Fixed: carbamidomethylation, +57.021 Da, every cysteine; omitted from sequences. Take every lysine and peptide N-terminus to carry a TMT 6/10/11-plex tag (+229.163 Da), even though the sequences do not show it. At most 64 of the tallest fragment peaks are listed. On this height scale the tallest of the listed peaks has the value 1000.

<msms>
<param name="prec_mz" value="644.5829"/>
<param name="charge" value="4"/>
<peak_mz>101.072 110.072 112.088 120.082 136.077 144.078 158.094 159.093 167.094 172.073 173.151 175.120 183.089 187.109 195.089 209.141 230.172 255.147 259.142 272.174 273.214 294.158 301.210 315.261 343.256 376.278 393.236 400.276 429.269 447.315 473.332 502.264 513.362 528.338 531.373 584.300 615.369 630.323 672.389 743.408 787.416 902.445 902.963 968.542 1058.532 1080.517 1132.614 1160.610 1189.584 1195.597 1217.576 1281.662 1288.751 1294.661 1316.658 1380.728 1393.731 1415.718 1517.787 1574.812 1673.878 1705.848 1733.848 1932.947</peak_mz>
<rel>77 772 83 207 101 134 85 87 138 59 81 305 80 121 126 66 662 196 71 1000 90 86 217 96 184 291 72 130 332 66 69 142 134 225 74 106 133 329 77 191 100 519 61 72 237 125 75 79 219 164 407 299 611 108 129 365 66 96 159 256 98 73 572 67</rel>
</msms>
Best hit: unknown
Precursor neutral mass: 2574.302 Da

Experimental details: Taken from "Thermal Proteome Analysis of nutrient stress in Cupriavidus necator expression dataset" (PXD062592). This sample is of Cupriavidus necator H16 origin. Sample details: strain: H16; material: cells. For digestion, trypsin was used. Data acquired on Q Exactive. Multiply charged fragments may be listed at their singly charged m/z, since the data were charge-deconvoluted.